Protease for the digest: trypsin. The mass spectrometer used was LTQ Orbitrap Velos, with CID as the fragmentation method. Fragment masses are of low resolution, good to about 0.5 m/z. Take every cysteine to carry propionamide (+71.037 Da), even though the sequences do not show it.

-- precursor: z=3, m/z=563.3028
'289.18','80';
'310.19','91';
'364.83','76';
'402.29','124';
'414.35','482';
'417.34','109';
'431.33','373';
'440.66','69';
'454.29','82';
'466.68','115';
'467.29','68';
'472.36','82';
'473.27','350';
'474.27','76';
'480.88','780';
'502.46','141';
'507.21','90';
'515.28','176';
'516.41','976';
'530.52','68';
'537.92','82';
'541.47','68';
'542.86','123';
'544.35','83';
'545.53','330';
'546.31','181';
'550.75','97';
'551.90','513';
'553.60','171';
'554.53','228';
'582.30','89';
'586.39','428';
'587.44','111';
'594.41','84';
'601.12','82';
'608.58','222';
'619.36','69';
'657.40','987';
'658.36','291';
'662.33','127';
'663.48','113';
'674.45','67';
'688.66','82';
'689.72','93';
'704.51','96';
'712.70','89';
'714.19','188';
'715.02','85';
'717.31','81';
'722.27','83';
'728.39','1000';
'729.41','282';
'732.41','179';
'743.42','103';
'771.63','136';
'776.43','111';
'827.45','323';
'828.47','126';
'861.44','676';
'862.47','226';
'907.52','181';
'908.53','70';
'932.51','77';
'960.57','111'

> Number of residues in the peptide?
14 residues.

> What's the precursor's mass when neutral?
The m/z less the proton mass (1.00728), all multiplied by 3, is 1686.887 Da.

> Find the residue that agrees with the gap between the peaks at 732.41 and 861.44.
gap=129.03; residue=glutamate (E); residue mass=129.04

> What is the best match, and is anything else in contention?
FLKDDLEVAALYYK (confidence 99%)

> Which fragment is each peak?
y2 (310.19), y3 (473.27), y4 (586.39), y5 (657.40), y6 (728.39), y6++ (364.83), y7 (827.45), y7++ (414.35), b5 (619.36), b6 (732.41), b7 (861.44), b7++ (431.33), b8 (960.57), b8++ (480.88), b9++ (516.41), b10++ (551.90), b11++ (608.58), b13++ (771.63), a8 (932.51), y3 isotope (474.27), y4 isotope (587.44), y5 isotope (658.36), y6 isotope (729.41), y7 isotope (828.47), b7 isotope (862.47)

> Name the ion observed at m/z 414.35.
The m/z 414.35 peak is y7++, meaning the last 7 residues (VAALYYK), charge 2+.

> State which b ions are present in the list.
b5, b6, b7, b8, b9, b10, b11 and b13.